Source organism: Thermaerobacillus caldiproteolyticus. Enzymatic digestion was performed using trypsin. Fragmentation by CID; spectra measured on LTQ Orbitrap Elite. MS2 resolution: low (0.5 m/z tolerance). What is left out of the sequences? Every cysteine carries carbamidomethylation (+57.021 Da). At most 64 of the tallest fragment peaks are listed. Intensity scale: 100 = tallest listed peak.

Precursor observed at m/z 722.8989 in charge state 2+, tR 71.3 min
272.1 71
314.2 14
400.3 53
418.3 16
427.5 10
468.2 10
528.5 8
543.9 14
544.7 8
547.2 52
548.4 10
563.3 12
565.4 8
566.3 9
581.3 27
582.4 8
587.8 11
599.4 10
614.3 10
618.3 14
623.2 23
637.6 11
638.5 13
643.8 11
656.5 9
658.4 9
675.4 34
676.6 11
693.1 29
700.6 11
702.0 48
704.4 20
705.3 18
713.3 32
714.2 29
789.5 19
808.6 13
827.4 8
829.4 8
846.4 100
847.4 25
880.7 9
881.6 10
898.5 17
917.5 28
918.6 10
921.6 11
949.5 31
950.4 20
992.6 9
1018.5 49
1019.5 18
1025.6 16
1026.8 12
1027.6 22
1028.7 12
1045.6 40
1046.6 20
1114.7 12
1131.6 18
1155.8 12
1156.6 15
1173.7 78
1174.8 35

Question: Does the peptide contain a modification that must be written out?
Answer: Modifications to report: none.

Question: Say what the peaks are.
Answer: 272.1 [y2 +PR] | 400.3 [y3 +Q] | 547.2 [y4 +F] | 618.3 [y5 +A] | 675.4 [y6 +G] | 789.5 [y7 +N] | 846.4 [y8 +G] | 917.5 [y9 +A] | 1018.5 [y10 +T] | 1131.6 [y11 +I] | 566.3 [y11(2+)] | 314.2 [b3 +TVI] | 528.5 [b5 +IT] | 599.4 [b6 +A] | 656.5 [b7 +G] | 827.4 [b9 +NG] | 898.5 [b10 +A] | 1045.6 [b11 +F] | 1173.7 [b12 +Q] | 829.4 [y8-17] | 581.3 [b6-18] | 881.6 [b10-17] | 1027.6 [b11-18] | 1156.6 [b12-17] | 548.4 [y4 isotope] | 676.6 [y6 isotope] | 847.4 [y8 isotope] | 918.6 [y9 isotope] | 1019.5 [y10 isotope] | 1028.7 [b11-18 isotope] | 1046.6 [b11 isotope] | 1174.8 [b12 isotope]

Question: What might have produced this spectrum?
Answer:
* TVIITAGNGAFQPR: almost certain, 99%

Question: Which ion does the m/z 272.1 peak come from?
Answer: The ion y2 accounts for m/z 272.1: the last 2 residues (PR), charge 1+.

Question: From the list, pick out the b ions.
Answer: b3, b5, b6, b7, b9, b10, b11 and b12.

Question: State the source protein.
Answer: Ferredoxin--NADP reductase (HNR31_002408, A0A7W0BZ34), residues 114 to 127.